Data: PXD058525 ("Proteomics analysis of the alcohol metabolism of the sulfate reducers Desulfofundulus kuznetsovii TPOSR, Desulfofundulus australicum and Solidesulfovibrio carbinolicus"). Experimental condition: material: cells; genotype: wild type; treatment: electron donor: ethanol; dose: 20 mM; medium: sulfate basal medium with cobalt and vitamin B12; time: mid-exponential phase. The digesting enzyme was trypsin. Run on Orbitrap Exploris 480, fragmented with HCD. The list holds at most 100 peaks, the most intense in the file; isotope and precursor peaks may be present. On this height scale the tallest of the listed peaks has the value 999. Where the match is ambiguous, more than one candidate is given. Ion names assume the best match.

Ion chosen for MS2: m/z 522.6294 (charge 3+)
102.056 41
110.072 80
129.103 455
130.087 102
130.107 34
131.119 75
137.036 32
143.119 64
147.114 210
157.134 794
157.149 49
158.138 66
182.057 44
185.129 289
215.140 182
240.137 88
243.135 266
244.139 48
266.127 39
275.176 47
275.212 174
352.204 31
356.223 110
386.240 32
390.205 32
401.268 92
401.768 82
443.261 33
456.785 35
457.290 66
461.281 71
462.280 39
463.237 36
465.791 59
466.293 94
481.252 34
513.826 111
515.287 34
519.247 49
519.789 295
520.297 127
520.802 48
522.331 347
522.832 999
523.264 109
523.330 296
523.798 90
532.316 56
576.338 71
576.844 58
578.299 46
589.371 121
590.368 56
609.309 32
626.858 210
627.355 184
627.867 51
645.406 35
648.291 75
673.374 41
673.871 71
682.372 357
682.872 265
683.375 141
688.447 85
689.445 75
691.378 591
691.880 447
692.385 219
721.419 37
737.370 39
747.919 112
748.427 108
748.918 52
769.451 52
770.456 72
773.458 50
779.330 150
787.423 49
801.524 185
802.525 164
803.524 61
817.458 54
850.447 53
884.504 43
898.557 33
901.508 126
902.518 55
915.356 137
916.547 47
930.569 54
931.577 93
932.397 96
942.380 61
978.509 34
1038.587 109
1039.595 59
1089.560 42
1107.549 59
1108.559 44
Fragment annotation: a2 157.134, y11(2+) 691.378, y1-18 129.103, y11(2+)+i 691.880, y11-18(2+) 682.372, y8(2+) 519.789, b2 185.129, LE internal 243.135, y11-18(2+)+i 682.872, y11(2+)+2i 692.385, y1 147.114, y10(2+) 626.858, y10(2+)+i 627.355, TI internal 215.140, y2 275.212, y11-18(2+)+2i 683.375, y7 901.508, y12(2+) 747.919, y8 1038.587, y12(2+)+i 748.427, y1-17 130.087, imm H 110.072, y9(2+) 576.338, a2+i 158.138, y8+i 1039.595, y9(2+)+i 576.844, y4 532.316, y7+i 902.518, y6 773.458, LE internal+i 244.139, y7-17 884.504, imm E 102.056, HQ internal 266.127, y5 645.406, y4-17 515.287, y1-18+i 130.107, y3-18 386.240
Ranked matches: {"ALETIHQQIQEKK": "99%"}
Modified residues: none; Calculated monoisotopic mass: 1564.8573 Da; Precursor error: +5.8 ppm; Share of listed intensity explained: 53%; Bond coverage: 11 of 12; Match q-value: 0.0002; Measured neutral mass: 1564.866 Da; Residues the ladder does not order: Q10-E11